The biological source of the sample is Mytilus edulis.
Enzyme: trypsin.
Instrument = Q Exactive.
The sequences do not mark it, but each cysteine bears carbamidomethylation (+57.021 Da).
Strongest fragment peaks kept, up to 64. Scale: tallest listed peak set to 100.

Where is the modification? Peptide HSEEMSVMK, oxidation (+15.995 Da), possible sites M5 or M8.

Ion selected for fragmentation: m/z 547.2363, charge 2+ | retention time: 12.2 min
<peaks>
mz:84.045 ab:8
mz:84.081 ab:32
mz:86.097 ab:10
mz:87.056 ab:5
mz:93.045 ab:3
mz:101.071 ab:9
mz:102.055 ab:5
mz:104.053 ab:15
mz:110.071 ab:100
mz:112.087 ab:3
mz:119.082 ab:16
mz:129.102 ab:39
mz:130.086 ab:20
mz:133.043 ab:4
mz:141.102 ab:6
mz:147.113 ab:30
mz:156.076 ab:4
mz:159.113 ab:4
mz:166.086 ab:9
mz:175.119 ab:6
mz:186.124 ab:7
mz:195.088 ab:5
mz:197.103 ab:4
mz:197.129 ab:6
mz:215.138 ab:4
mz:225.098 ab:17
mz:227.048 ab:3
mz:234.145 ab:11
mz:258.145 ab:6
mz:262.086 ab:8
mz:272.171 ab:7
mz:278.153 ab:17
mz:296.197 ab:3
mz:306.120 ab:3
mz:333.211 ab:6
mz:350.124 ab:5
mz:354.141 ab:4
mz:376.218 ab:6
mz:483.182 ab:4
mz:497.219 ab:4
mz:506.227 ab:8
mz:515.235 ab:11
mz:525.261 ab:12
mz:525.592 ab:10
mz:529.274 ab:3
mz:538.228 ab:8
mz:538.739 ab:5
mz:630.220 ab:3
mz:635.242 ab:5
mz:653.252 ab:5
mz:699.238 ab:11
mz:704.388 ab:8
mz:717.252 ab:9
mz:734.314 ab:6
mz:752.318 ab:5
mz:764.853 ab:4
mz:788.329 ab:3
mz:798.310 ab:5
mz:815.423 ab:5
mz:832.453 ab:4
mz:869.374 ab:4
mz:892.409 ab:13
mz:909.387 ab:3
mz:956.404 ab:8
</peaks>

The signal assigned to y2 at 278.153, b5 at 630.220 and b6 at 717.252 is compatible with M5 and not with M8. The modification is on M5: HSEEM(+15.99)SVMK.

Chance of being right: 99%
What each peak is: 84.05 (imm. E-H2O); 84.08 (imm. K-NH3); 102.06 (imm. E); 104.05 (imm. M); 110.07 (imm. H); 129.10 (y1-H2O); 130.09 (y1-NH3); 147.11 (y1); 197.10 (a2); 225.10 (b2); 278.15 (y2); 350.12 (b6-H2O++); 354.14 (b3); 483.18 (b4); 515.24 (p-CH4SO++); 538.23 (p-H2O++); 630.22 (b5); 653.25 (b6-CH4SO); 699.24 (b6-H2O); 717.25 (b6); 752.32 (b7-CH4SO); 798.31 (b7-H2O); 869.37 (y7); 892.41 (y8-CH4SO); 956.40 (y8)